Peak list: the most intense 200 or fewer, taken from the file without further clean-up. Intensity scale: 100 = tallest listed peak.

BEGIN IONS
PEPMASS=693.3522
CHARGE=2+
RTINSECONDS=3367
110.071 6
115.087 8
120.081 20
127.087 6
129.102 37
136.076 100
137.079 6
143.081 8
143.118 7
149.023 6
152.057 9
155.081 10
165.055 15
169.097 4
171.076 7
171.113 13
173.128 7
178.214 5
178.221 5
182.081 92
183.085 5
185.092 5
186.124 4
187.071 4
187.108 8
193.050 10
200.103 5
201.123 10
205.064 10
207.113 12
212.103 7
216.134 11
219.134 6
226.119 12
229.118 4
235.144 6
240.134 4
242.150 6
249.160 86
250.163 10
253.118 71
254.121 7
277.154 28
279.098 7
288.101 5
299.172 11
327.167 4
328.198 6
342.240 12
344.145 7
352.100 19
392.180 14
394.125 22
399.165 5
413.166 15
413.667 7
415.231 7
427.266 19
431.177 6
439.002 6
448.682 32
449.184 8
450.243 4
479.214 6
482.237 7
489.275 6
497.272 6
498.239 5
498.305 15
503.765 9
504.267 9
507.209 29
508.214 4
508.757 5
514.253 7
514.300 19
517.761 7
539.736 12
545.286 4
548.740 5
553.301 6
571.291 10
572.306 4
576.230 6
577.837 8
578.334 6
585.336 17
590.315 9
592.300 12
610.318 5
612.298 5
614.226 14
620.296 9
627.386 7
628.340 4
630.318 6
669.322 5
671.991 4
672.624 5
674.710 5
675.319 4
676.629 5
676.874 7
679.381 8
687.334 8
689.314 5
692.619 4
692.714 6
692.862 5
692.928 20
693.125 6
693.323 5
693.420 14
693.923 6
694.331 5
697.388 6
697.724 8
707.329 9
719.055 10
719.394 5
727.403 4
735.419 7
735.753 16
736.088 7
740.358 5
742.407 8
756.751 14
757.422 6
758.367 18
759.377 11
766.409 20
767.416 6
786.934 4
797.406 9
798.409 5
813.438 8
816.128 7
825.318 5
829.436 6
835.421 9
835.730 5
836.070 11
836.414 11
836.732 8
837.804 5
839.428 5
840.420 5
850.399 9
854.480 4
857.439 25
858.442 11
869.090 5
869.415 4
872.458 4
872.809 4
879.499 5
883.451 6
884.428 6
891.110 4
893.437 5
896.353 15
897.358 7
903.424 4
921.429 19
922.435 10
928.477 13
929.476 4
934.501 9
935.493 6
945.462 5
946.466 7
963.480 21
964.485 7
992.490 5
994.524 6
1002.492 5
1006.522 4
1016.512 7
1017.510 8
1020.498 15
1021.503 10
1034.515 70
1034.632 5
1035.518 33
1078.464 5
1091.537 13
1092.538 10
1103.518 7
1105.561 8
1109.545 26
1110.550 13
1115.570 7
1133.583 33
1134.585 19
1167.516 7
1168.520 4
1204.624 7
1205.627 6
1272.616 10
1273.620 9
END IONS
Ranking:
* IYDDLSKQAVAY | very strong, 99%
Cleavages seen: 11 of 11
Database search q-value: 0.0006
Source protein: ATP synthase F(1) complex subunit alpha, mitochondrial (ATP5F1A, P25705)
Position in protein: 310-321
Measured neutral mass: 1384.690 Da
Stretches of unproven order: none
Fragment ions:
Y immonium: 136.076
y1: 182.081
a2: 249.160
y2: 253.118
b9: 1034.515
b10: 1133.583
b9 isotope: 1035.518
b4: 507.209
b2: 277.154
y10: 1109.545
int(YDD): 394.125
b8: 963.480
y7: 766.409
b10 isotope: 1134.585
int(KQAV): 427.266
b3: 392.180
y10-18: 1091.537
y10 isotope: 1110.550
int(AV): 171.113
a5: 592.300
int(QAV): 299.172
int(SK): 216.134
a2 isotope: 250.163
y11: 1272.616
y10-18 isotope: 1092.538
int(LS): 201.123
b7: 835.421
b6: 707.329
y11 isotope: 1273.620
b5: 620.296
y6: 679.381
b9-18 isotope: 1017.510
b9(2+): 517.761
int(DDL): 344.145
int(YD): 279.098
y2 isotope: 254.121
b8(2+): 482.237
b8 isotope: 964.485
b9-18: 1016.512
int(SKQA): 415.231
b10-18: 1115.570
int(LS-28): 173.128
b11: 1204.624
int(AV-28): 143.118
int(AVA): 242.150
y9: 994.524
a4: 479.214
Y immonium isotope: 137.079
y7 isotope: 767.416
int(DDLS): 431.177
b11 isotope: 1205.627
int(KQA): 328.198
int(QA): 200.103
y8: 879.499
b8-18: 945.462
b6-18: 689.314
y1 isotope: 183.085
b9-18(2+): 508.757
b4 isotope: 508.214
a9: 1006.522
int(DL): 229.118

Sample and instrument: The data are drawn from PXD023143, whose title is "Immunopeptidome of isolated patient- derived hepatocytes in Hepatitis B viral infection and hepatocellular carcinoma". The biological source of the sample is Homo sapiens. Sample details: extract: HLA-I bound peptides (immunoprecipitation). Which protease was used? None; the peptides were measured undigested. The peptide ions were fragmented by HCD; the mass spectrometer was Orbitrap Fusion Lumos.